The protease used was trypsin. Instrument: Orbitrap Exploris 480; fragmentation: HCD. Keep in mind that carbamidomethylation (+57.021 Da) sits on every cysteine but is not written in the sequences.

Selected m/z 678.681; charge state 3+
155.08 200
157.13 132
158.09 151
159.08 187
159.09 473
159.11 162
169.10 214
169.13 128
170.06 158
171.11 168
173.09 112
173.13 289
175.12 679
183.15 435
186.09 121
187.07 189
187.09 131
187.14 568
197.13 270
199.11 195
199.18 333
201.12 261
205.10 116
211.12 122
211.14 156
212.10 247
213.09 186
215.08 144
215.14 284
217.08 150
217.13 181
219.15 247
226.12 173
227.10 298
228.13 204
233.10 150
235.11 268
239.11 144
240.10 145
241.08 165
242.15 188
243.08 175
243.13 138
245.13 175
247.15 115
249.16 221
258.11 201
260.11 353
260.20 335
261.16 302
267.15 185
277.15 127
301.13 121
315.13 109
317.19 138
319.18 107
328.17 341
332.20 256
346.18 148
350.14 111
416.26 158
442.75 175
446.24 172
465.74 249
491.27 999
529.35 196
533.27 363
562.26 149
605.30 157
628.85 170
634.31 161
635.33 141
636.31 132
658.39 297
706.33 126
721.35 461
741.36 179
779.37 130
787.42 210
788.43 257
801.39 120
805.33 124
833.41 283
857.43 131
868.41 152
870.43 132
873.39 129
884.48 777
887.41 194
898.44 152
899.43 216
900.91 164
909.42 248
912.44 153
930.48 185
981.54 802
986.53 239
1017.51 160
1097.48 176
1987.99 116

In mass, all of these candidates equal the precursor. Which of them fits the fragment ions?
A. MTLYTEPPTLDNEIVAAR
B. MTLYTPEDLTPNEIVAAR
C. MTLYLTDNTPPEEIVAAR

Chosen: C (MTLYLTDNTPPEEIVAAR). Matched fragment ions of the b and y series: 7 for A, 7 for B and 12 for C.

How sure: 99%
Marked peaks:
y1: 175.12
y3: 317.19
y4: 416.26
y5: 529.35
y6: 658.39
y7: 787.42
y8: 884.48
y8 2+: 442.75
y9: 981.54
y9 2+: 491.27
b2: 233.10
b3: 346.18
y1-NH3: 158.09
b2-H2O: 215.08
b3-H2O: 328.17
a2: 205.10
precursor 2+: 1017.51
VAA internal: 242.15